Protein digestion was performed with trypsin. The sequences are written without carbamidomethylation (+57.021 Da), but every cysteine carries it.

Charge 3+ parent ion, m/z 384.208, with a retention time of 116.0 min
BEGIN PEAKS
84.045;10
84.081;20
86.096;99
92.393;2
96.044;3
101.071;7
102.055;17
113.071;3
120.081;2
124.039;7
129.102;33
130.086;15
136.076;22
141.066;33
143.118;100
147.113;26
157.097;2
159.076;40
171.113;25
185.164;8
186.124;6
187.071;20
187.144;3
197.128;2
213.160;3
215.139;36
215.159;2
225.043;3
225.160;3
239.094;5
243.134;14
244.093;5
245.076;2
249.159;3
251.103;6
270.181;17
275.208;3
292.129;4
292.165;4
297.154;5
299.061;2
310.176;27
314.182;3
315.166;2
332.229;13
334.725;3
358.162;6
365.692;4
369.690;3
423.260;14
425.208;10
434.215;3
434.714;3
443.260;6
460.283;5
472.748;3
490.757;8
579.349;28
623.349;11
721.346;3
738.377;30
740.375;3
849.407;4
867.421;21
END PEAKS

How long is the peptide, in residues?
It has 10 residues.

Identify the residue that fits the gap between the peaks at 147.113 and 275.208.
The observed gap, 128.095, agrees with the residue mass of lysine (K), 128.095.

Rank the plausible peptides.
AVLEDYQGKK (0.99)

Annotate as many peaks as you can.
84.045 (imm(E-H2O)) | 84.081 (imm(K-NH3)) | 86.096 (imm(L/I)) | 101.071 (imm(Q)) | 102.055 (imm(E)) | 129.102 (y1-H2O) | 130.086 (y1-NH3) | 136.076 (imm(Y)) | 143.118 (a2) | 147.113 (y1) | 171.113 (b2) | 185.164 (int VL-CO) | 186.124 (int GK) | 213.160 (int VL) | 215.139 (int LE-CO) | 243.134 (int LE) | 245.076 (int ED) | 275.208 (y2) | 292.129 (int YQ) | 314.182 (int QGK) | 332.229 (y3) | 358.162 (int LED) | 369.690 (y6++) | 425.208 (y7-H2O++) | 434.215 (y7++) | 434.714 (y7++ isotope) | 443.260 (y4-NH3) | 460.283 (y4) | 490.757 (y8++) | 623.349 (y5) | 721.346 (y6-NH3) | 738.377 (y6) | 849.407 (y7-H2O) | 867.421 (y7)

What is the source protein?
Isoleucine--tRNA ligase (ileS, A0A7K1P1P1, Helicobacter pylori), residues 550 to 559.